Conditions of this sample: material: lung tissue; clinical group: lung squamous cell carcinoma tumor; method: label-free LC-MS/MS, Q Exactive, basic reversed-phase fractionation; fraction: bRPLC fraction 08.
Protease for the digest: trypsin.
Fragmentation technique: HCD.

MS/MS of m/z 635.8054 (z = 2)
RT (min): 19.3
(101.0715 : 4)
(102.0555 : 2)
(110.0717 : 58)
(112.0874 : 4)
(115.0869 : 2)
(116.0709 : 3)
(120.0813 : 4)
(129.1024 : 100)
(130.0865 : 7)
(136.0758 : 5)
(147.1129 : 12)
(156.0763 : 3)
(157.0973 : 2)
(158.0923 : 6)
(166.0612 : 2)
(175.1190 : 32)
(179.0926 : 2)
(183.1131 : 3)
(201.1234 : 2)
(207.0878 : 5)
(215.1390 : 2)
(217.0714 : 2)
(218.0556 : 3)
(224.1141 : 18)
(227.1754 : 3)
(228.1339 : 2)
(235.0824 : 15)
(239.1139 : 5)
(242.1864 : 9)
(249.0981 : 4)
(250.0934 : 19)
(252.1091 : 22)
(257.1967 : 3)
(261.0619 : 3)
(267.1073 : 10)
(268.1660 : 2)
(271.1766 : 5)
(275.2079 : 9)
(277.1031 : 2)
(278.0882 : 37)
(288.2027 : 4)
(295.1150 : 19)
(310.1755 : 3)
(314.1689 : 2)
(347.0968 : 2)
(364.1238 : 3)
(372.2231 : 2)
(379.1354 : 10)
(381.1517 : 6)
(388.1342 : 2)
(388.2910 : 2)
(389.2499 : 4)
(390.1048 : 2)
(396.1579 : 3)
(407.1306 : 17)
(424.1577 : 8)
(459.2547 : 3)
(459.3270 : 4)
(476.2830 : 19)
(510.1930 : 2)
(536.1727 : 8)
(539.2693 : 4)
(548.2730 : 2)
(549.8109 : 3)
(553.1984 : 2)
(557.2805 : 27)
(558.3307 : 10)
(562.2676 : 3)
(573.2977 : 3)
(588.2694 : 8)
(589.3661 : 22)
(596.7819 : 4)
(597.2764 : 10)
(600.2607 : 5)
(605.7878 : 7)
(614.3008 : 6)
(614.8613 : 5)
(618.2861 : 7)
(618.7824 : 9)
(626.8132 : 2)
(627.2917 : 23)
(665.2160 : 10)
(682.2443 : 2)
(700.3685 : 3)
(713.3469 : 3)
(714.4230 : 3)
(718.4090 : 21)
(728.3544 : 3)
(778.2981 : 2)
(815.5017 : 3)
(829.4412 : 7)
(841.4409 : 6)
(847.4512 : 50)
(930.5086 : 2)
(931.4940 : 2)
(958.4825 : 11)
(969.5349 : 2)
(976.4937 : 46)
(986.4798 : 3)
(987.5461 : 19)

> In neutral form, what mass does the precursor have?
1269.596 Da, where the mass equals 2 times (m/z − 1.00728).

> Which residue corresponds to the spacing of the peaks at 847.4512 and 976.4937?
The spacing comes out at 129.0425. That corresponds to glutamate (E), residue mass 129.0426.

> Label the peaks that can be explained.
175.1190  y1+ +R
288.2027  y2+ +L
389.2499  y3+ +T
476.2830  y4+ +S
589.3661  y5+ +I
718.4090  y6+ +E
847.4512  y7+ +E
976.4937  y8+ +E
557.2805  y9++ +H
295.1150  b2+ +(+43.01)-NH
424.1577  b3+ +E
553.1984  b4+ +E
682.2443  b5+ +E
158.0923  y1-NH3+
271.1766  y2-NH3+
372.2231  y3-NH3+
459.2547  y4-NH3+
829.4412  y7-H2O+
958.4825  y8-H2O+
548.2730  y9-H2O++
277.1031  b2-H2O+
278.0882  b2-NH3+
407.1306  b3-NH3+
536.1727  b4-NH3+
665.2160  b5-NH3+
778.2981  b6-NH3+
396.1579  a3+
627.2917  parent-NH3++
183.1131  int(IS-H2O)
201.1234  int(IS)
215.1390  int(TL)
239.1139  int(HE-CO)
249.0981  int(HE-H2O)
267.1073  int(HE)
388.1342  int(EEE)
102.0555  Imm-E
110.0717  Imm-H
112.0874  Imm-R-NH3

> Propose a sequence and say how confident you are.
(+43.01)-NHEEEISTLR, probability 0.99

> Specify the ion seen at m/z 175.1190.
The signal at m/z 175.1190 corresponds to y1+, namely the last residue (R), charge 1+.

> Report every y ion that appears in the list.
y1, y2, y3, y4, y5, y6, y7, y8 and y9.